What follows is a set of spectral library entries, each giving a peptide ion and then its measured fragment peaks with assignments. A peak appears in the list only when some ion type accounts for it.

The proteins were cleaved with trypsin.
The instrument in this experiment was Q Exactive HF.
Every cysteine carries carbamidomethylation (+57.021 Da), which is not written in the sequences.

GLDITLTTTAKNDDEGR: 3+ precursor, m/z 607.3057
102.055 50 Imm-E
112.087 41 Imm-R-17
143.118 999 a2
155.081 36 int. TA-18
158.092 36 y1-17
171.113 475 b2
173.092 39 int. TA
175.119 327 y1
187.144 216 int. IT-28
197.128 71 int. IT-18
200.138 37 int. AK
201.123 321 int. LD-28
215.139 181 int. IT
229.118 179 int. LD
232.140 145 y2
286.139 436 b3
298.175 41 int. TLT-18
312.155 69 int. DIT-18
316.185 42 int. TLT
330.166 139 int. DIT
361.183 167 y3
371.228 66 a4
399.222 69 b4
417.189 42 y7^2
476.208 86 y4
482.261 40 b5-18
500.271 71 b5
553.757 123 y10^2
595.271 46 y11-18^2
604.281 268 y11^2
660.821 237 y12^2
702.337 70 y13-18^2
702.839 77 y13-17^2
705.278 151 y6
711.344 470 y13^2
767.888 115 y14^2
816.893 40 y15-17^2
825.400 295 y15^2
833.371 124 y7
904.408 173 y8
1005.457 164 y9
1106.503 162 y10
1207.555 212 y11
Assignment confidence: 99%

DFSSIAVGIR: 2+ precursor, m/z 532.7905
120.081 377 Imm-F
143.118 25 int. AV-28
158.092 26 y1-17
171.112 23 int. AV
173.128 56 int. SI-28
175.119 198 y1
201.123 25 int. SI
228.134 19 int. AVG
235.108 999 a2
263.102 325 b2
271.176 19 y2-17
288.202 25 y2
328.199 17 y3-17
332.123 102 b3-18
345.223 143 y3
350.133 54 b3
359.191 26 int. SSIA
419.155 72 b4-18
427.264 20 y4-17
444.293 181 y4
515.330 512 y5
628.414 220 y6
715.445 252 y7
784.468 46 y8-18
802.477 688 y8
Assignment confidence: 99%

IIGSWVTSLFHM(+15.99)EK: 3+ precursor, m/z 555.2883
102.055 65 Imm-E
120.081 522 Imm-F
129.102 120 y1-18
130.086 71 y1-17
147.113 89 y1
159.091 714 Imm-W
199.180 999 a2
227.175 142 b2
313.128 515 int. GSW-18
331.140 267 int. GSW
423.190 90 y3
560.249 237 y4
707.317 233 y5
719.344 96 y12^2
843.431 83 y7-64
907.434 199 y7
944.483 245 y8-64
1008.475 451 y8
Assignment confidence: 99%